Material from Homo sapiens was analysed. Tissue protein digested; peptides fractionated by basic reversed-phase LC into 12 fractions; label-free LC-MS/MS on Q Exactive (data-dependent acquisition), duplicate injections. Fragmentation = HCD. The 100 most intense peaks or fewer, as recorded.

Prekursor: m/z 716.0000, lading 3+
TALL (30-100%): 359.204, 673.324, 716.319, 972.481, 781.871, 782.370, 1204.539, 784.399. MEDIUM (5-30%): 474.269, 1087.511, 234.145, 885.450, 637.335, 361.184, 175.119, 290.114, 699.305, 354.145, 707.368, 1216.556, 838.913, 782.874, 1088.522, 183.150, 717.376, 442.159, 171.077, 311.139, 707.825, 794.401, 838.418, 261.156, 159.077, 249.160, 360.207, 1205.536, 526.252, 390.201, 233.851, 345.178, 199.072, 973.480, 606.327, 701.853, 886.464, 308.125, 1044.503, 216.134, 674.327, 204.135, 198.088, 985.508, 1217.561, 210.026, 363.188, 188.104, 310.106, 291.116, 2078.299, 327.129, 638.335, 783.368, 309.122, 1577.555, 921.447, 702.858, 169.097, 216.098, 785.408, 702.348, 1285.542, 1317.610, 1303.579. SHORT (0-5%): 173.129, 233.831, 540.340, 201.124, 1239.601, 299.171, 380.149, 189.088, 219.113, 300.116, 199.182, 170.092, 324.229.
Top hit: NQC(cam)RRQSEDSTFYLGER - fairly confident, 90%
PTMs: carbamidomethylation on C3
Formula: C87H136N30O32S
Precursor mass error: +5.8 ppm
Matched intensity: 28%
Protein match: Ceruloplasmin (CP, P00450)
Residues: 716-732
Species: Homo sapiens
Precursor neutral mass: 2144.978 Da
Stretches of unproven order: N1-Q6, G15-E16
Peaks accounted for:
y1	175.119
y3	361.184
y4	474.269
y5	637.335
y5 iso1	638.335
y12-17(2+)	707.825
y6	784.399
y6 iso1	785.408
y7	885.450
y8	972.481
y8 iso1	973.480
y9	1087.511
y9 iso1	1088.522
y10	1216.556
y10 iso1	1217.561
y11	1303.579